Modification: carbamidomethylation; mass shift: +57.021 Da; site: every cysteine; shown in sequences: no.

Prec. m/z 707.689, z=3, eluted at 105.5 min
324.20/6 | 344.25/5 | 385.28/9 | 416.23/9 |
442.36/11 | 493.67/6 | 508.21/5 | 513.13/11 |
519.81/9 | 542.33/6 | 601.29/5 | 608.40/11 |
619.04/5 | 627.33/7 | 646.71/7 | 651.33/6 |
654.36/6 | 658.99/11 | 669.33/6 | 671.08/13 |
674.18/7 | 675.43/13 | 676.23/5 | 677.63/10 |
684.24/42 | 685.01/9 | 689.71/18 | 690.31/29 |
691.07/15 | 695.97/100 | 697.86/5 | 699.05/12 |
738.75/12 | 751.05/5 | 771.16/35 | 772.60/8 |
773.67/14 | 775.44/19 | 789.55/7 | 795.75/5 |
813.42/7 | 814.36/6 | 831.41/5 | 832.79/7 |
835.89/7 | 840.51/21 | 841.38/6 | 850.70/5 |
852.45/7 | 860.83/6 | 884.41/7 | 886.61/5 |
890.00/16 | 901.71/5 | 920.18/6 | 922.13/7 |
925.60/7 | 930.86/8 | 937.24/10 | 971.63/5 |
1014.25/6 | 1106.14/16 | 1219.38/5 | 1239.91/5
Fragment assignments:
mz,ion
385.28,y3 +GFR[Label:13C(6)]
442.36,y4 +G
513.13,y5 +A
627.33,y6 +N
684.24,y7 +G
771.16,y8 +S
884.41,y9 +L
508.21,y10²⁺ +M
601.29,y12²⁺ +AD
890.00,y17²⁺
840.51,b17²⁺
738.75,b15-H2O²⁺
Best hit: AGTLSITEFADMLSGNAGGFR[Label:13C(6)] (0.99)
Modified residues: a heavy SILAC label on R21
Molecular formula: C85[13C]6H143N25O31S
Share of listed intensity explained: 25%
Backbone bonds with an ion: 10 of 20
From protein: Plectin (Plec, Q9QXS1)
Location: 4368-4388
Protein's organism: Mus musculus
Measured neutral mass: 2120.045 Da
Order taken from the database: A1-L4, S5-F9, A10-D11, G19-R21

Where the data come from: Source organism: Mus musculus. Conditions of this sample: strain: TtT/GF; material: cultured cells; silac mix: vehicle (light) and SB431542 TGFβ receptor I inhibitor (heavy); fraction: fraction 4. The protease used was trypsin. Note that the instrument was LTQ Orbitrap. Fragments were measured at unit resolution, so match them within 0.5 m/z.